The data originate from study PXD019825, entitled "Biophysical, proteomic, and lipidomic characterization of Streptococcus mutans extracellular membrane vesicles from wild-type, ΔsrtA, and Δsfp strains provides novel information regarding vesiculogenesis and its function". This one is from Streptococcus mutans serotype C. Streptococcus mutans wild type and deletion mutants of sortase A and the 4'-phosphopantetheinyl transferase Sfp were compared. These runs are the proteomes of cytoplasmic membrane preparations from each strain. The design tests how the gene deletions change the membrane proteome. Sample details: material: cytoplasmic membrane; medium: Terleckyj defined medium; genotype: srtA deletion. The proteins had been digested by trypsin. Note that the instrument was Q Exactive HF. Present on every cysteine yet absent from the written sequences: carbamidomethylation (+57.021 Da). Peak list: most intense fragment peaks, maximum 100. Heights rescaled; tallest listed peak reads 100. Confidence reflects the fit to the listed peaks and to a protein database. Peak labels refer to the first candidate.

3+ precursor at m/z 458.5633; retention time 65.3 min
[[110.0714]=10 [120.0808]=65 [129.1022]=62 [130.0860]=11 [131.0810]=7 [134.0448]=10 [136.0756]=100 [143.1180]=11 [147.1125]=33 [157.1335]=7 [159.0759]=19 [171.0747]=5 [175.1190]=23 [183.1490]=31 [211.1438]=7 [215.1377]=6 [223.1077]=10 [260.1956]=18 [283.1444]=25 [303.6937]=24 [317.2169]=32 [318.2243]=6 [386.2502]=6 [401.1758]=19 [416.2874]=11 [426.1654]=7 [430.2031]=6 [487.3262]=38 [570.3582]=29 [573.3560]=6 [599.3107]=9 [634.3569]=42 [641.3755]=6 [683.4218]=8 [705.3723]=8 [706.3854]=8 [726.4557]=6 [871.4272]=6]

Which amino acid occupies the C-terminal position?
Lysine, written K.

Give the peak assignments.
mz,ion
147.1125,y1
260.1956,y2
317.2169,y3
416.2874,y4
487.3262,y5
634.3569,y6
426.1654,b3
129.1022,y1-H2O
130.0860,y1-NH3
570.3582,y6-CH4SO
283.1444,a2
131.0810,int(AS-CO)
159.0759,int(AS)
120.0808,imm. F
136.0756,imm. Y

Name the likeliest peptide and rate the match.
YFDASGVM(ox)AVGLK, very strong

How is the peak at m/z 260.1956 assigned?
Ion: y2. m/z: 260.1956. Corresponds to the last 2 residues (LK), charge 1+.

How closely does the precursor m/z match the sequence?
Against the calculated m/z of 458.5638, the error is -1.2 ppm.

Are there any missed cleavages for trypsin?
There are none.

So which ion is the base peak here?
The identity of the m/z 136.0756 peak is imm. Y: the immonium ion of tyrosine.